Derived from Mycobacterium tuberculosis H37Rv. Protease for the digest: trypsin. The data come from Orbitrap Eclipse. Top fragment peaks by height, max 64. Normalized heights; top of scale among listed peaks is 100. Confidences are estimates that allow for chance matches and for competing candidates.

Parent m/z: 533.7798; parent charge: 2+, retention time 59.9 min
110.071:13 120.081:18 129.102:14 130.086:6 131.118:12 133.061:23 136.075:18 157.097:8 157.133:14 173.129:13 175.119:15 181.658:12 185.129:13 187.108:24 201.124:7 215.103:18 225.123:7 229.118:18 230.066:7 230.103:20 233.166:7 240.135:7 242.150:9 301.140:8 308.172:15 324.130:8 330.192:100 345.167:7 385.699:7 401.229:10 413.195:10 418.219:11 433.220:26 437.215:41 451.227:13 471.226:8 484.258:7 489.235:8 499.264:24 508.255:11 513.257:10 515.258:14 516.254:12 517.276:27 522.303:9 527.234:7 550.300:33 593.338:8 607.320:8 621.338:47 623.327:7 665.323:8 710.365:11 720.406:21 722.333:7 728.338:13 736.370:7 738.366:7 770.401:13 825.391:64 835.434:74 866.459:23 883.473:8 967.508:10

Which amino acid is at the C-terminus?
Glycine, written G.

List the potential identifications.
* LGHEIAVDVGG | 99%

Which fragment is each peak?
immonium H = 110.071; y2 = 133.061; b3 = 308.172; internal GHE = 324.130; b8++ = 418.219; b4 = 437.215; a5 = 522.303; b5 = 550.300; a6 = 593.338; b6 = 621.338; b7 = 720.406; b8 = 835.434